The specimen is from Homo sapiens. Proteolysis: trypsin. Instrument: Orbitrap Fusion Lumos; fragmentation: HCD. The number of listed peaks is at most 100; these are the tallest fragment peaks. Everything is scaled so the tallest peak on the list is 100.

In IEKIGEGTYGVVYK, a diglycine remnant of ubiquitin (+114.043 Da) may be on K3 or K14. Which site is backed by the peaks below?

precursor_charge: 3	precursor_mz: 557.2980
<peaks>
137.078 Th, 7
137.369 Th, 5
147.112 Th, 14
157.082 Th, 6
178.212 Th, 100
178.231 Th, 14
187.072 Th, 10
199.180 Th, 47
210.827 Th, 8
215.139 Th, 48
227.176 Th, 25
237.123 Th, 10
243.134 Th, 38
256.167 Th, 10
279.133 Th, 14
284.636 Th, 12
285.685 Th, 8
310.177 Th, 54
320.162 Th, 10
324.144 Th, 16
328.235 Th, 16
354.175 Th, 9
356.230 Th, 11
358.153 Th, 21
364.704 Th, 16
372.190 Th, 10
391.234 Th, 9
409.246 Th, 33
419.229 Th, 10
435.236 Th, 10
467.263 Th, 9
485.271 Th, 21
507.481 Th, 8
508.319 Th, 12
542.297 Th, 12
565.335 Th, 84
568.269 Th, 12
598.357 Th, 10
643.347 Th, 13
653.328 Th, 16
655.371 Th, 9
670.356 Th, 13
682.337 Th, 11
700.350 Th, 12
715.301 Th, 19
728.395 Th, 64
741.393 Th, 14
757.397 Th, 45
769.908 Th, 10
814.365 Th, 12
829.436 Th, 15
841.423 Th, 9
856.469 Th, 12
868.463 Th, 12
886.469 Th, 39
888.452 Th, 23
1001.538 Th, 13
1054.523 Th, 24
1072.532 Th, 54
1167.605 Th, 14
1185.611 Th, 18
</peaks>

For y2 at 310.177, y5 at 565.335 and y6 at 728.395, K3 gives a match and placement on K14 gives none. The modification sits at K3, so the peptide is IEK(+114.04)IGEGTYGVVYK.

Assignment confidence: 99%
Peak labels:
147.11: y1
187.07: int(GE)
215.14: a2
243.13: b2
256.17: int(GVV)
310.18: y2
320.16: int(YGV)
328.24: int(K(+114.04)I-28)
354.18: int(EK(+114.04)-18)
356.23: int(K(+114.04)I)
364.70: y6(2+)
372.19: int(EK(+114.04))
391.23: y3-18
409.25: y3
419.23: int(YGVV)
467.26: b3-18
485.27: b3
508.32: y4
542.30: int(EK(+114.04)IG)
565.34: y5
598.36: b4
655.37: b5
728.40: y6
769.91: y13-18(2+)
829.44: y7
868.46: y8-18
886.47: y8
1054.52: y10-18
1072.53: y10
1167.61: y11-18
1185.61: y11